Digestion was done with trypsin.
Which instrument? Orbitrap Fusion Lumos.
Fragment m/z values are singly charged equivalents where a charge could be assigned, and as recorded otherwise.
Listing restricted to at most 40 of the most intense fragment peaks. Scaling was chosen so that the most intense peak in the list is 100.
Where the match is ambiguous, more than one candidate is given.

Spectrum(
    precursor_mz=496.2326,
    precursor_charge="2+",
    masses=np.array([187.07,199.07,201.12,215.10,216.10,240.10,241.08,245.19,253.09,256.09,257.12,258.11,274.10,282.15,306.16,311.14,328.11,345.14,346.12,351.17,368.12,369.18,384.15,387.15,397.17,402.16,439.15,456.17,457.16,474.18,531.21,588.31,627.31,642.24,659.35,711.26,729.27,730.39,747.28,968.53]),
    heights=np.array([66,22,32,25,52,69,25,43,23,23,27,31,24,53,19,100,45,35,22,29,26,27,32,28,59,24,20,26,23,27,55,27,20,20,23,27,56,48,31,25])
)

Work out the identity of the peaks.
| m/z | ion |
|---|---|
| 187.07 | b2 |
| 245.19 | y2 |
| 256.09 | b3-H2O |
| 274.10 | b3 |
| 328.11 | internal-EES-H2O |
| 345.14 | internal-SQE |
| 346.12 | internal-EES |
| 384.15 | b4-H2O |
| 387.15 | internal-QEE |
| 402.16 | b4 |
| 474.18 | internal-SQEE |
| 531.21 | b5 |
| 642.24 | b6-H2O |
| 729.27 | b7-H2O |
| 747.28 | b7 |

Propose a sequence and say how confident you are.
DASQEESLI
Conf.: 99%